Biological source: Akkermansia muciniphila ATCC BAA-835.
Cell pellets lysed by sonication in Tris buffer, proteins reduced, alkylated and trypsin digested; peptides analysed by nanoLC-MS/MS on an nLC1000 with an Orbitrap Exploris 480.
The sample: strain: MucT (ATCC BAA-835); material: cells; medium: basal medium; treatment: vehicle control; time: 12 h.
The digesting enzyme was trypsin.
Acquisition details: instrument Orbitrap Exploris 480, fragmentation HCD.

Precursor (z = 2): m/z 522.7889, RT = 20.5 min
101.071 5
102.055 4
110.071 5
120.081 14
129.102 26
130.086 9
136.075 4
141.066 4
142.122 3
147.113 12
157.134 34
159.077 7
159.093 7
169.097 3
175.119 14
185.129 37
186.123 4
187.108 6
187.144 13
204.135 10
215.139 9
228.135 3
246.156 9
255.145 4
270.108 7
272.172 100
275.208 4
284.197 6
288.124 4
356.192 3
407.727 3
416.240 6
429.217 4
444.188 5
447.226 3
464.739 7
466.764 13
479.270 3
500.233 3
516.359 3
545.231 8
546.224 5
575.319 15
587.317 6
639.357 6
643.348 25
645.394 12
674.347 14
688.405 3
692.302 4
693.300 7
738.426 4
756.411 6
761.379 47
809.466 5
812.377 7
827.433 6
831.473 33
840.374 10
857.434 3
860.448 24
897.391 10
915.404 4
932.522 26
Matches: {"ALVSSSLDPR": "99%"}
PTMs: none | Error: +2.0 ppm | Backbone bonds with an ion: 6 of 9 | Organism: Akkermansia muciniphila | Order taken from the database: A1-L2, S6-D8
Interpreted peaks:
157.134 → a2
169.097 → int. VS-18
175.119 → y1
185.129 → b2
187.108 → int. VS
255.145 → y2-17
272.172 → y2
284.197 → b3
587.317 → y5
674.347 → y6
761.379 → y7
860.448 → y8